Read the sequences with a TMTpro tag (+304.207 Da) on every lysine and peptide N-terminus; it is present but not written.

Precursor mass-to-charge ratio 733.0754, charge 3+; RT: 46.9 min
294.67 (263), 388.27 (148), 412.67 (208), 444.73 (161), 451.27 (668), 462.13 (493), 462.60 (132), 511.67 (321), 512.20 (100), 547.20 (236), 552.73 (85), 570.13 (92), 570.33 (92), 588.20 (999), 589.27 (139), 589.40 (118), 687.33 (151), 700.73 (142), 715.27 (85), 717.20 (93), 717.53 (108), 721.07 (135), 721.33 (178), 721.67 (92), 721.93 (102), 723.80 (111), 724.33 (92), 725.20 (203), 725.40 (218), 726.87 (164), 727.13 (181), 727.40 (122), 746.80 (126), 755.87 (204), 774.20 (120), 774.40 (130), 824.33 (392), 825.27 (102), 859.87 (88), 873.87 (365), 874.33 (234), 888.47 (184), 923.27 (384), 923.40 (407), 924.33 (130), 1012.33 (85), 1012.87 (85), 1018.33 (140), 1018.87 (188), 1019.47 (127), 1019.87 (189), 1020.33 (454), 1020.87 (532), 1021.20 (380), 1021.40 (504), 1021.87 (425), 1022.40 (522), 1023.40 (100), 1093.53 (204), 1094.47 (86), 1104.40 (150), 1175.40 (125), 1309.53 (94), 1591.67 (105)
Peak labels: 451.27 y1+, 294.67 y2++, 774.40 y4+, 888.47 y5+, 444.73 y5++, 1104.40 y7+, 552.73 y7++, 1175.40 y8+, 725.40 b4+, 824.33 b5+, 923.40 b6+, 462.13 b6++, 1022.40 b7+, 511.67 b7++, 1093.53 b8+, 547.20 b8++, 1309.53 b10+, 755.87 b12++, 873.87 b14++, 570.33 y2-H2O+, 746.80 b12-H2O++, 588.20 y2+ or y8++, 687.33 y3+ or y10++, 727.13 parent-H2O+++, 825.27 b5+ 13C, 924.33 b6+ 13C, 1023.40 b7+ 13C, 1094.47 b8+ 13C
Match: GYAEVVVASENSVHK 0.99
Modifications: only the fixed ones
Mass error: +0.4 ppm
Neutral mass: 2196.204 Da

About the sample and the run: Sampled organism(s): Homo sapiens. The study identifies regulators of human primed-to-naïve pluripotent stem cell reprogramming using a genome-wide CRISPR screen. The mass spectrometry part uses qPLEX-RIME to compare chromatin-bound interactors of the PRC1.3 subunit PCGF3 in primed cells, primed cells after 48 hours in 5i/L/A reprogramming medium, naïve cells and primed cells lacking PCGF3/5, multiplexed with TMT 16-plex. Sample conditions: material: pluripotent stem cell chromatin; extract: anti-PCGF3+5 chromatin immunoprecipitation (RIME). Protein cleavage by trypsin. Fragmentation was carried out by CID, with Orbitrap Fusion Lumos as the instrument. Expect fragment mass errors of up to 0.5 m/z.